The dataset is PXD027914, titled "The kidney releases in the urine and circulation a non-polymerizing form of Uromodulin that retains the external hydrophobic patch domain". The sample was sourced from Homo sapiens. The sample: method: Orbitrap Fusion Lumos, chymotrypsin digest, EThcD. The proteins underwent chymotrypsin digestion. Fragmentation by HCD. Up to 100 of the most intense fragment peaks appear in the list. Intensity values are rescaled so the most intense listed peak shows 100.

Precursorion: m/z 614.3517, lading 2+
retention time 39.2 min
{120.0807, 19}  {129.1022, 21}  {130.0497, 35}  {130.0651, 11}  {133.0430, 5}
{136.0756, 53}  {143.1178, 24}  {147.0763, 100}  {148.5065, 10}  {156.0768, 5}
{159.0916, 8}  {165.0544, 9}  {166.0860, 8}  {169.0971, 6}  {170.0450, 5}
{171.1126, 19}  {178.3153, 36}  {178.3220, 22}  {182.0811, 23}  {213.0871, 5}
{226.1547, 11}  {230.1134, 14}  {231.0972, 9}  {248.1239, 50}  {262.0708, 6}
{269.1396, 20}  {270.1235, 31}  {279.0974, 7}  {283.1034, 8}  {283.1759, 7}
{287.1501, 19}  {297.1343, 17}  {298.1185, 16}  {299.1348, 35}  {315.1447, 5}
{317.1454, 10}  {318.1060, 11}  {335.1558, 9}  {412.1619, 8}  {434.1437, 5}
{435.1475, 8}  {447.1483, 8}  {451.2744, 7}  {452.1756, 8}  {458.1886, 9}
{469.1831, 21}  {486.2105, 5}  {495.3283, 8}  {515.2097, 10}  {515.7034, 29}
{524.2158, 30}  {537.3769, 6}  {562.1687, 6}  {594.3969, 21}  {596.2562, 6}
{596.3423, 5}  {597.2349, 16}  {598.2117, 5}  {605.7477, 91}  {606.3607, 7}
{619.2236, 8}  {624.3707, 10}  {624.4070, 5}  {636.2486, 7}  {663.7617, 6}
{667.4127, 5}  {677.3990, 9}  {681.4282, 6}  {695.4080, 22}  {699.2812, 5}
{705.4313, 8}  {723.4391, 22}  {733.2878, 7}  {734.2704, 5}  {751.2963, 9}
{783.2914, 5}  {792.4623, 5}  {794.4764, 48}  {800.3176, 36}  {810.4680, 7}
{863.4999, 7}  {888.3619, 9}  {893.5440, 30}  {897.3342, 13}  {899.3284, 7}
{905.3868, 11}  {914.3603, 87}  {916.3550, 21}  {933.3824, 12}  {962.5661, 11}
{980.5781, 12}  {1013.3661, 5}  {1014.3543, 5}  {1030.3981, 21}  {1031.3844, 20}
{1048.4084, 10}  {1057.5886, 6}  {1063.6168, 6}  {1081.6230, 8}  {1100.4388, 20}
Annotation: y1 +Q = 147.0763, y2 +T = 248.1239, y3 +S = 335.1558, y10 = 1057.5886, b2 +AV = 171.1126, b7 = 695.4080, b8 +V = 794.4764, b9 +V = 893.5440, b10 +S = 980.5781, b11 +T = 1081.6230, y1-NH3 = 130.0497, y2-H2O = 230.1134, y2-NH3 = 231.0972, y3-H2O = 317.1454, b7-H2O = 677.3990, b10-H2O = 962.5661, b11-H2O = 1063.6168, a2 = 143.1178, a7 = 667.4127, int GPK = 283.1759, int PKLVV = 537.3769, int PKLVVS = 624.4070
Candidates:
#1 AVEGPKLVVSTQ (very high)
PTMs: none
Formula: C54H94N14O18
Calculated monoisotopic mass: 1226.6871 Da
Precursor error: +1.5 ppm
Matched intensity: 28%
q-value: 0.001
Protein match: Albumin (ALB, P02769)
Position in protein: 592-603
Taxon: Bos taurus
Precursor neutral mass: 1226.689 Da
Termini: one end was not made by the enzyme